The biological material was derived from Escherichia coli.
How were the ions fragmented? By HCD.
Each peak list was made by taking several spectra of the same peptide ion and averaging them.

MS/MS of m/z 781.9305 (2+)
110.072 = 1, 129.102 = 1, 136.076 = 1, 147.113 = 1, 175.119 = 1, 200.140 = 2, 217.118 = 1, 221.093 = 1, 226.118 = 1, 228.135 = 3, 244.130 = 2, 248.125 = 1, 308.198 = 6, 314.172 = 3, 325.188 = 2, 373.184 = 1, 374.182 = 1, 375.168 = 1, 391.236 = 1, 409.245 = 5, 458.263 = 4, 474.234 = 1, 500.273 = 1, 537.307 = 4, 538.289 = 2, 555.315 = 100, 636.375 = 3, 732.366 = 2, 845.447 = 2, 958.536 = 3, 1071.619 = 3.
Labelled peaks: [(1071.619, "y9"), (958.536, "y8"), (636.375, "y11^2+"), (732.366, "y6"), (845.447, "y7"), (129.102, "y1-H2O"), (375.168, "b4-H2O"), (136.076, "imm Y"), (474.234, "b5-H2O"), (147.113, "y1"), (221.093, "b2")]
First choice: YGATVILLGRNEEK
P(correct): 90%
PTMs: none
Elemental formula: C69H115N19O22
Theoretical neutral mass: 1561.8464 Da
Matched intensity: 13%
Bonds covered: 7 of 13
Organism: Escherichia coli
Residues whose order the peaks leave open: Y1-G2, T4-V5, G9-E13